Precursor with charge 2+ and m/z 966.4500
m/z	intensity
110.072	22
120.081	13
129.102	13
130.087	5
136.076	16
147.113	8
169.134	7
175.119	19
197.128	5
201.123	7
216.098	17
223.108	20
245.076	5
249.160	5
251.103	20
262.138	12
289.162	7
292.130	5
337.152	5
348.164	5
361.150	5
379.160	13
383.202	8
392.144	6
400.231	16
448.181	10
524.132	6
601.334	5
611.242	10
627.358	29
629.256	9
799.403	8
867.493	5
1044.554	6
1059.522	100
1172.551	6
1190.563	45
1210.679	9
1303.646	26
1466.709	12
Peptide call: SYSQYIMPYGDLNPGAR
Confidence: 90%
Alternatives: SYQSYIMPYGDLNPGAR (confidence 5%)
Modified residues: none | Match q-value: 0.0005 | Measured neutral mass: 1930.885 Da | Specificity: one end was not made by the enzyme
Interpreted peaks under the best match: y10 1059.522, y11 1190.563, y6 627.358, y12 1303.646, a2 223.108, b2 251.103, y1 175.119, internal-SQ 216.098, immonium Y 136.076, y4 400.231, internal-YSQ 379.160, y13 1466.709, b5-18 611.242, b4-18 448.181, b5 629.256, y8 799.403, y4-17 383.202, y11-18 1172.551, internal-YSQ-18 361.150, internal-QY 292.130

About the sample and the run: Species listed for the study: Spodoptera frugiperda and Trichoplusia ni. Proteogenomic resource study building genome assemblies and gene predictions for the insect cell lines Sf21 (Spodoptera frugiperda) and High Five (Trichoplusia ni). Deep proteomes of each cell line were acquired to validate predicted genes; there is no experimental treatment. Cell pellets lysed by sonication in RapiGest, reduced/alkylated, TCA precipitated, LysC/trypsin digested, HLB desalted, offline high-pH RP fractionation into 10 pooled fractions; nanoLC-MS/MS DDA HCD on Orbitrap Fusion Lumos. Sample conditions: strain: Sf21; material: cells; extract: tryptic peptides, high pH reversed-phase prefractionated; method: MaxQuant Andromeda peak list, HCD FTMS. The digesting enzyme was trypsin. Fragment peaks have been charge-reduced to 1+ wherever their charge could be determined.